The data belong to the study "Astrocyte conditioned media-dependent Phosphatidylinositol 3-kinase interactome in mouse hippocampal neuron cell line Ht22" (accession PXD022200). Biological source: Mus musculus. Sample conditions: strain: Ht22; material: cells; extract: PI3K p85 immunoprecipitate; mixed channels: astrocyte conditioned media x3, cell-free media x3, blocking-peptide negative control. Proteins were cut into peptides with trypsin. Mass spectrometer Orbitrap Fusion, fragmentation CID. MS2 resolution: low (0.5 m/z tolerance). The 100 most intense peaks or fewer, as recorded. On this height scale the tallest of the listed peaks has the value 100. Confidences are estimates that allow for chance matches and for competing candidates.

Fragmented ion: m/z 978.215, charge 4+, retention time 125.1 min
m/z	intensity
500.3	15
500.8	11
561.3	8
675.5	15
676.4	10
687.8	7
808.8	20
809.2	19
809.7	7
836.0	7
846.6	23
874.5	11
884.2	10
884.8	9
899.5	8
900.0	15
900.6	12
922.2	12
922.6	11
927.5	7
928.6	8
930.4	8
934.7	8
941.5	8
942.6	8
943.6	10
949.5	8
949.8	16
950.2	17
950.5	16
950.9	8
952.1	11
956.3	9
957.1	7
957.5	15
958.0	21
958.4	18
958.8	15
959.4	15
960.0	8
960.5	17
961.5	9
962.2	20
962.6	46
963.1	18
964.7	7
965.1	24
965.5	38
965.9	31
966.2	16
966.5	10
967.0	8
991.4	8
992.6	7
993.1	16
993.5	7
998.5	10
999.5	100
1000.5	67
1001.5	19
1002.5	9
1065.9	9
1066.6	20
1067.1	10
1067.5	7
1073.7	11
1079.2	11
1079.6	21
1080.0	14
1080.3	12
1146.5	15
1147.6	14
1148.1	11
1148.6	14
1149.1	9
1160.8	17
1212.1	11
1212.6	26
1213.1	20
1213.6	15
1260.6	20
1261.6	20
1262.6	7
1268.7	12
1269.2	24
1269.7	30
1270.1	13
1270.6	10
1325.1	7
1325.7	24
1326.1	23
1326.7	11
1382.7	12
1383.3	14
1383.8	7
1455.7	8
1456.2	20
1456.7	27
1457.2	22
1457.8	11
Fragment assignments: y(4)+ (561.3), y(5)+ +N (675.5), y(8)+ +PNL (999.5), y(9)+ +M[Oxidation] (1146.5), y(10)+ +N (1260.6), b(9)++ (836.0), b(10)++ +Q (900.0), b(11)++ +N[Deamidated] (957.5), b(12)++ +A (993.1), b(13)++ +F (1066.6), b(14)++ +Y (1148.1), b(15)++ +E (1212.6), b(16)++ +I (1269.2), b(17)++ +L (1325.7), b(18)++ +N (1382.7), b(19)++ or y(21)-H2O++ (1456.2), y(8)+ iso1 (1000.5)
Top candidate: [iTRAQ8plex]-ADNN[Deamidated]FNK[iTRAQ8plex]EQQN[Deamidated]AFYEILNM[Oxidation]PNLNEEQR, 10%; [iTRAQ8plex]-ADN[Deamidated]NFNK[iTRAQ8plex]EQQN[Deamidated]AFYEILNM[Oxidation]PNLNEEQR, 10%; [iTRAQ8plex]-ADNNFN[Deamidated]K[iTRAQ8plex]EQQN[Deamidated]AFYEILNM[Oxidation]PNLNEEQR, 5%; [iTRAQ8plex]-ADNN[Deamidated]FNK[iTRAQ8plex]EQQ[Deamidated]NAFYEILNM[Oxidation]PNLNEEQR, 5%
Neutral mass: 3908.831 Da